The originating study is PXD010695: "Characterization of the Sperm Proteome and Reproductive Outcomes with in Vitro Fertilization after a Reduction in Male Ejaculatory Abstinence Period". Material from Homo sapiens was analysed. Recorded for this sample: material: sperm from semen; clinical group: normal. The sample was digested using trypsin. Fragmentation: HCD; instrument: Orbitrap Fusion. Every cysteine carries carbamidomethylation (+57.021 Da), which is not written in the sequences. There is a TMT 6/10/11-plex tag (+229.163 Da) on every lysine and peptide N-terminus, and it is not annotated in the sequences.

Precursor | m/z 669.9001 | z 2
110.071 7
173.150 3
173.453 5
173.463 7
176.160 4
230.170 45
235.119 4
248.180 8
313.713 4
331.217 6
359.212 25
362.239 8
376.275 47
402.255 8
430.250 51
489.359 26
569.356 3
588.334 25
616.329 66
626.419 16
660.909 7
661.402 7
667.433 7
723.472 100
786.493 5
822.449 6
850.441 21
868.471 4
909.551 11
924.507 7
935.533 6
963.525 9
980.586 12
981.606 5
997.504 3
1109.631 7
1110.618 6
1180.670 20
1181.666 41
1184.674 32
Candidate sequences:
* EAWPHIK (99%)
Molecular formula: C58[13C]8H101N13[15N]2O14
Monoisotopic mass: 1337.7862 Da
Intensity explained: 73%
Bond coverage: 6 of 6
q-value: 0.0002
Neutral mass: 1337.786 Da
Stretches of unproven order: none
Peak assignments: 723.472 is y4, 616.329 is b3, 430.250 is b2, 376.275 is y1, 230.170 is whole tag, 489.359 is y2, 588.334 is a3, 359.212 is b1, 850.441 is b5, 626.419 is y3, 980.586 is y6, 909.551 is y5, 963.525 is b6, 402.255 is a2, 362.239 is y4^2+, 110.071 is immonium H, 822.449 is a5, 331.217 is a1, 935.533 is a6, 235.119 is internal PH